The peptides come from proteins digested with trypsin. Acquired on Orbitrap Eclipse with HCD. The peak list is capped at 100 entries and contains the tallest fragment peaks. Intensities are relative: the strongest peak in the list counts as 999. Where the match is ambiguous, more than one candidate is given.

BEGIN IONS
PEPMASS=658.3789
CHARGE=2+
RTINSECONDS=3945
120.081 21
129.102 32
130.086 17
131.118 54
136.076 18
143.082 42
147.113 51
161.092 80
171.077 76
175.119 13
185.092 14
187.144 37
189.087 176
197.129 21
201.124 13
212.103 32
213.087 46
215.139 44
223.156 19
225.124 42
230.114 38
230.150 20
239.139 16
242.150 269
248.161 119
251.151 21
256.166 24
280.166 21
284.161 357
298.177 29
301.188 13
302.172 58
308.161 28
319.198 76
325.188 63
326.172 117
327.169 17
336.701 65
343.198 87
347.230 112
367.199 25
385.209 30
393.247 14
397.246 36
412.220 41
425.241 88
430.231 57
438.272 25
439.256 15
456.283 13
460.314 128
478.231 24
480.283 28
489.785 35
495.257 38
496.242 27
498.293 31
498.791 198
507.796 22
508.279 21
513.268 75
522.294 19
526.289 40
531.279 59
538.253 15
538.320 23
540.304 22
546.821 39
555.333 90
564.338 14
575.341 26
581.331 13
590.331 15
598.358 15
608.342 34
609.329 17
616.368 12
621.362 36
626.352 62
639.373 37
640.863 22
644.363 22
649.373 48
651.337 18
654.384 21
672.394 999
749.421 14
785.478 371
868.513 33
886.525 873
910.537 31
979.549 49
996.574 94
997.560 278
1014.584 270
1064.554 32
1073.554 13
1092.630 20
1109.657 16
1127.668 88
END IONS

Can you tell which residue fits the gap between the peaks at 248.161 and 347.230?
With a residue mass of 99.068, valine (V) matches the gap of 99.069.

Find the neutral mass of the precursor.
Multiplying (m/z − 1.00728) by 2 gives a neutral mass of 1314.743 Da.

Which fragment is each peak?
147.11 [y(1)], 248.16 [y(2)], 347.23 [y(3)], 460.31 [y(4)], 575.34 [y(5)], 672.39 [y(6)], 336.70 [y(6)²⁺], 785.48 [y(7)], 393.25 [y(7)²⁺], 886.53 [y(8)], 1014.58 [y(9)], 507.80 [y(9)²⁺], 1127.67 [y(10)], 564.34 [y(10)²⁺], 189.09 [b(2)], 302.17 [b(3)], 430.23 [b(4)], 531.28 [b(5)], 644.36 [b(6)], 129.10 [y(1)-H2O], 130.09 [y(1)-NH3], 230.15 [y(2)-H2O], 654.38 [y(6)-H2O], 868.51 [y(8)-H2O], 996.57 [y(9)-H2O], 997.56 [y(9)-NH3], 498.79 [y(9)-H2O²⁺], 1109.66 [y(10)-H2O], 555.33 [y(10)-H2O²⁺], 171.08 [b(2)-H2O], 284.16 [b(3)-H2O], 412.22 [b(4)-H2O], 513.27 [b(5)-H2O], 626.35 [b(6)-H2O], 161.09 [a(2)], 616.37 [a(6)], 649.37 [p-H2O²⁺], 185.09 [internal PD-CO], 187.14 [internal TL-CO], 197.13 [internal TL-H2O], 201.12 [internal VT], 212.10 [internal QT-H2O], 213.09 [internal PD], 215.14 [internal TL], 230.11 [internal QT], 242.15 [internal LQ], 325.19 [internal TLQ-H2O], 326.17 [internal LPD], 343.20 [internal TLQ], 425.24 [internal PDIV], 439.26 [internal LPDI], 456.28 [internal LQTL], 526.29 [internal PDIVT]

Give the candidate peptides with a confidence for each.
STLQTLPDIVTK - 99%

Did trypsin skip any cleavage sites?
Missed sites: 0.

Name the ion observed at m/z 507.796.
For m/z 507.796, the assignment is y(9)²⁺: the last 9 residues (QTLPDIVTK), charge 2+.